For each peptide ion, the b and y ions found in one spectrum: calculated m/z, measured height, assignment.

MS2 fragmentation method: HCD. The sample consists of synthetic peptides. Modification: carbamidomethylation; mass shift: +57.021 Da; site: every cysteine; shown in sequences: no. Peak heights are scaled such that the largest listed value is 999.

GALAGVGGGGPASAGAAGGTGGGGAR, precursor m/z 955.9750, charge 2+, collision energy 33
<peaks>
m_z=1442.673 intensity=999 assignment=y20,
m_z=888.428 intensity=520 assignment=y12,
m_z=1271.609 intensity=445 assignment=y17,
m_z=1214.587 intensity=382 assignment=y16,
m_z=1046.497 intensity=354 assignment=y14,
m_z=242.150 intensity=342 assignment=b3,
m_z=1385.652 intensity=321 assignment=y19,
m_z=959.465 intensity=311 assignment=y13,
m_z=689.333 intensity=299 assignment=y9,
m_z=760.370 intensity=237 assignment=y10,
m_z=1598.763 intensity=232 assignment=y22,
m_z=370.208 intensity=223 assignment=b5,
m_z=175.119 intensity=222 assignment=y1,
m_z=1328.630 intensity=216 assignment=y18,
m_z=575.290 intensity=161 assignment=y7,
m_z=474.242 intensity=150 assignment=y6,
m_z=469.277 intensity=126 assignment=b6,
m_z=831.407 intensity=114 assignment=y11,
m_z=632.311 intensity=113 assignment=y8,
m_z=313.187 intensity=100 assignment=b4
</peaks>

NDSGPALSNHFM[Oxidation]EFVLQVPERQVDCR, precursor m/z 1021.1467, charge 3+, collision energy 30
<peaks>
m_z=335.150 intensity=999 assignment=y2,
m_z=1204.068 intensity=197 assignment=y19^2,
m_z=230.077 intensity=104 assignment=b2,
m_z=1364.145 intensity=92 assignment=b24^2,
m_z=1260.610 intensity=87 assignment=y20^2,
m_z=1103.530 intensity=50 assignment=y17^2,
m_z=655.305 intensity=49 assignment=b7,
m_z=530.254 intensity=43 assignment=y8^2,
m_z=542.221 intensity=42 assignment=b6,
m_z=700.359 intensity=40 assignment=y11^2,
m_z=1035.001 intensity=37 assignment=y16^2,
m_z=749.893 intensity=33 assignment=y12^2,
m_z=317.109 intensity=27 assignment=b3
</peaks>

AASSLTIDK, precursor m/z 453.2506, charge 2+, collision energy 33
<peaks>
m_z=763.420 intensity=999 assignment=y7,
m_z=143.081 intensity=721 assignment=b2,
m_z=262.140 intensity=582 assignment=y2,
m_z=476.271 intensity=552 assignment=y4,
m_z=375.224 intensity=365 assignment=y3,
m_z=676.388 intensity=364 assignment=y6,
m_z=589.356 intensity=318 assignment=y5,
m_z=147.113 intensity=224 assignment=y1,
m_z=834.457 intensity=170 assignment=y8,
m_z=230.114 intensity=66 assignment=b3,
m_z=295.181 intensity=14 assignment=y5^2,
m_z=317.146 intensity=9 assignment=b4
</peaks>